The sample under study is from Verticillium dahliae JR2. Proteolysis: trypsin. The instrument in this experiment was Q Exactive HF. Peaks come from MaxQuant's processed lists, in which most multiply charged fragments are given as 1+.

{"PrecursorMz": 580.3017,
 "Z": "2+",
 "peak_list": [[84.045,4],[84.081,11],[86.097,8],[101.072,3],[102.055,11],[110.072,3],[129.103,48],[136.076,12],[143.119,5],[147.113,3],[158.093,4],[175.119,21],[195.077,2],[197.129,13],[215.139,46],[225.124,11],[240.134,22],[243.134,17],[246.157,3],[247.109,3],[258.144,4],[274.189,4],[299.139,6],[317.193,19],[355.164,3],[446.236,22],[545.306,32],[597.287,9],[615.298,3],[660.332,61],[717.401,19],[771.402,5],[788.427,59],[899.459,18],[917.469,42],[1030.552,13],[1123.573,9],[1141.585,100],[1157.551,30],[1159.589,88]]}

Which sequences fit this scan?
ELEKDVEAAR
Match confidence: 0.99

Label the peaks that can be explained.
175.119 (y(1)), 246.157 (y(2)), 317.193 (y(3)), 446.236 (y(4)), 545.306 (y(5)), 660.332 (y(6)), 788.427 (y(7)), 917.469 (y(8)), 1030.552 (y(9)), 243.134 (b(2)), 615.298 (b(5)), 158.093 (y(1)-NH3), 771.402 (y(7)-NH3), 899.459 (y(8)-H2O), 225.124 (b(2)-H2O), 597.287 (b(5)-H2O), 102.055 (a(1)), 215.139 (a(2)), 1159.589 (parent), 240.134 (EK-H2O internal), 258.144 (EK internal), 84.045 (Imm-E-H2O), 84.081 (Imm-K-NH3), 86.097 (Imm-L/I)

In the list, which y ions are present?
y1, y2, y3, y4, y5, y6, y7, y8 and y9.